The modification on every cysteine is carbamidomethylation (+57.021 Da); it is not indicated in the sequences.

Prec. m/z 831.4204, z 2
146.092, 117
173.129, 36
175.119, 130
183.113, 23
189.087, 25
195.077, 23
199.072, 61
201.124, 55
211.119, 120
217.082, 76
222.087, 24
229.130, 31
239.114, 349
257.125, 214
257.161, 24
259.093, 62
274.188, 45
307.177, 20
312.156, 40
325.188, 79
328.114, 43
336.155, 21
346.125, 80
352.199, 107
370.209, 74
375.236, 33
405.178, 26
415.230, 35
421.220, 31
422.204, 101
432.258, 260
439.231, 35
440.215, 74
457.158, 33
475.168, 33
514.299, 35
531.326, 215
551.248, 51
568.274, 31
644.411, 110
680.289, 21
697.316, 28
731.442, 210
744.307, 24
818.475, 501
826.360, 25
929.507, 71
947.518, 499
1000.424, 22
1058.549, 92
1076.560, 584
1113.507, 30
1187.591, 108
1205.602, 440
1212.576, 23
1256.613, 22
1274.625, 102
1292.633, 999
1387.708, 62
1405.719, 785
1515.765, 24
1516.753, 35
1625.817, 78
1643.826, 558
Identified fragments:
m/z 175.119: y1 +R
m/z 274.188: y2 +V
m/z 375.236: y3 +T
m/z 432.258: y4 +G
m/z 531.326: y5 +V
m/z 644.411: y6 +I
m/z 731.442: y7 +S
m/z 818.475: y8 +S
m/z 947.518: y9 +E
m/z 1076.560: y10 +E
m/z 1205.602: y11 +E
m/z 1292.633: y12 +S
m/z 1405.719: y13 +L
m/z 257.125: b2 +QQ
m/z 370.209: b3 +L
m/z 257.161: y2-NH3
m/z 415.230: y4-NH3
m/z 514.299: y5-NH3
m/z 929.507: y9-H2O
m/z 1058.549: y10-H2O
m/z 1187.591: y11-H2O
m/z 1274.625: y12-H2O
m/z 1387.708: y13-H2O
m/z 1515.765: y14-H2O
m/z 1516.753: y14-NH3
m/z 239.114: b2-H2O
m/z 352.199: b3-H2O
m/z 439.231: b4-H2O
m/z 440.215: b4-NH3
m/z 568.274: b5-H2O
m/z 697.316: b6-H2O
m/z 826.360: b7-H2O
m/z 1000.424: b9-H2O
m/z 1113.507: b10-H2O
m/z 1212.576: b11-H2O
m/z 229.130: a2
m/z 173.129: internal LS-CO
m/z 183.113: internal LS-H2O
m/z 189.087: internal SE-CO
m/z 199.072: internal SE-H2O
m/z 201.124: internal LS
m/z 217.082: internal SE
m/z 259.093: internal EE
m/z 328.114: internal SEE-H2O
m/z 346.125: internal SEE
m/z 475.168: internal SEEE
Suggested sequence: QQLSEEESSIVGTVR
Confidence in the match: 99%
Modifications: none; Elemental formula: C68H116N20O28; Mass error: -0.3 ppm; Intensity explained: 83%; Cleavages seen: 13 of 14; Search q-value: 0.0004; Precursor neutral mass: 1660.826 Da; Order not shown by the fragments: none

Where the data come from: The sample was taken from Caenorhabditis elegans. Recorded for this sample: strain: syp-4::ha(ie29); gfp::cosa-1(meIs8); genotype: HA-tagged SYP-4, GFP-tagged COSA-1; material: meiotic nuclei from germline; time: young adult (48 hours after L1); medium: peptone-enriched nematode growth medium with E. coli OP50; treatment: bait: anti-HA antibody (SYP-4::HA); extract: anti-HA immunoprecipitation, in-gel digestion. enzyme=chymotrypsin.